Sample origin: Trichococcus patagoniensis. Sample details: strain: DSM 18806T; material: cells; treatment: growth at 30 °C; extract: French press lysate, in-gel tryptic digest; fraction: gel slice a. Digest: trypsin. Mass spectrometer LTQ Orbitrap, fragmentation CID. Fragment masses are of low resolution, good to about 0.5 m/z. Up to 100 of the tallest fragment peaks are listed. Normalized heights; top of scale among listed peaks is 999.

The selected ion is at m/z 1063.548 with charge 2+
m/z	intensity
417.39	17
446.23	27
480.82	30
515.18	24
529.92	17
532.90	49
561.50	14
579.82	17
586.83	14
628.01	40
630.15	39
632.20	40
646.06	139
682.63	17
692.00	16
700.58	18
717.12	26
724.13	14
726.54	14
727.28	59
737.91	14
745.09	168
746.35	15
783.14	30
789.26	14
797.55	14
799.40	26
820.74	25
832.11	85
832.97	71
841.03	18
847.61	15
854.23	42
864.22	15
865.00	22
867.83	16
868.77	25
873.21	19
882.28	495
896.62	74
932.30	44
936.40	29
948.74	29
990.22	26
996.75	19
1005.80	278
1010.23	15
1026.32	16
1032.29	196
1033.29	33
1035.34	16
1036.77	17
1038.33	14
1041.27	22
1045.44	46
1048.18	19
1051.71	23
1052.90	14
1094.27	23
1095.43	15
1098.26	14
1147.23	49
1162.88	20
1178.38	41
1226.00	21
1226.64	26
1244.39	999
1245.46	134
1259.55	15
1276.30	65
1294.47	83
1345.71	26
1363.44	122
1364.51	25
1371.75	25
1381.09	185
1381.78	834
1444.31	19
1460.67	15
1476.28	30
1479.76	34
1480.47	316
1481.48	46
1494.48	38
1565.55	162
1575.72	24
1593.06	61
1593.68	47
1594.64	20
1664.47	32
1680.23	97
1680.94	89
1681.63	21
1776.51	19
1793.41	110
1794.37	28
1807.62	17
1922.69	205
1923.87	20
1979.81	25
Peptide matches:
- DFAGAALVHPDSISLADLEGK, near certain
Mods: none
Chemical formula: C94H148N24O32
Matched intensity: 73%
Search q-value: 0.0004
Measured neutral mass: 2125.081 Da
Residues the ladder does not order: A3-A6, S12-I13, S14-L15
Assigned peaks: 446.23 y4+, 632.20 y6+, 832.11 y8+, 1032.29 y10+, 1147.23 y11+, 1244.39 y12+, 1381.78 y13+, 1480.47 y14+, 1593.68 y15+, 932.30 y19++, 1005.80 y20++, 532.90 b6+, 646.06 b7+, 882.28 b9+, 1094.27 b11+, 1294.47 b13+, 1494.48 b15+, 1565.55 b16+, 1793.41 b18+, 1922.69 b19+, 1979.81 b20+, 1575.72 y15-H2O+, 628.01 b7-H2O+, 1276.30 b13-H2O+, 717.12 a8+, 854.23 a9+, 745.09 y7+ or b8+, 1363.44 b14-H2O+ or y13-H2O+, 1033.29 y10+ iso1, 1095.43 b11+ iso1, 1245.46 y12+ iso1, 1481.48 y14+ iso1, 1594.64 y15+ iso1, 1794.37 b18+ iso1, 1923.87 b19+ iso1